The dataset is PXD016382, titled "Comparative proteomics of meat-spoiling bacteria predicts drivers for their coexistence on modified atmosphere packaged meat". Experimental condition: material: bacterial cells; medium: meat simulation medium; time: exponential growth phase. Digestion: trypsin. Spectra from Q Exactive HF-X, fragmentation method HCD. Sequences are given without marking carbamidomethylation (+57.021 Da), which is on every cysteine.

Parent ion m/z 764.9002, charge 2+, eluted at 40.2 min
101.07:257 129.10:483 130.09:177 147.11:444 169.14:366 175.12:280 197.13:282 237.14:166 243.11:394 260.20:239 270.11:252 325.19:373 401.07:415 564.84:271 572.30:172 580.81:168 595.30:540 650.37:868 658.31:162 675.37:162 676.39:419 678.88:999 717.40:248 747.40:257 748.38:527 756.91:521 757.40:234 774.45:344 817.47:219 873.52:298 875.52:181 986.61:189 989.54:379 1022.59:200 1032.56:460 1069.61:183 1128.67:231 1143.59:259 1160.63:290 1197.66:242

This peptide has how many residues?
Its length is 13 residues.

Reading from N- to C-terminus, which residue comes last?
Lysine (K).

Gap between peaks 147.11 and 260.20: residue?
A residue mass of 113.08, that of leucine or isoleucine (L/I), matches the observed gap of 113.09.

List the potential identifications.
(carb)-EPVQSQSGYHIIK - strong

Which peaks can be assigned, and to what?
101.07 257 immonium Q
129.10 483 y1-H2O
130.09 177 y1-NH3
147.11 444 y1
169.14 366 unknown
175.12 280 unknown
197.13 282 unknown
237.14 166 unknown
243.11 394 unknown
260.20 239 y2
270.11 252 b2
325.19 373 PVQ internal
401.07 415 unknown
564.84 271 unknown
572.30 172 y10-NH3²⁺
580.81 168 y10²⁺
595.30 540 unknown
650.37 868 unknown
658.31 162 unknown
675.37 162 unknown
676.39 419 unknown
678.88 999 y12²⁺
717.40 248 unknown
747.40 257 unknown
748.38 527 unknown
756.91 521 unknown
757.40 234 unknown
774.45 344 unknown
817.47 219 y7
873.52 298 unknown
875.52 181 unknown
986.61 189 unknown
989.54 379 unknown
1022.59 200 unknown
1032.56 460 y9
1069.61 183 unknown
1128.67 231 unknown
1143.59 259 y10-NH3
1160.63 290 y10
1197.66 242 unknown

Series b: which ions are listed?
b2.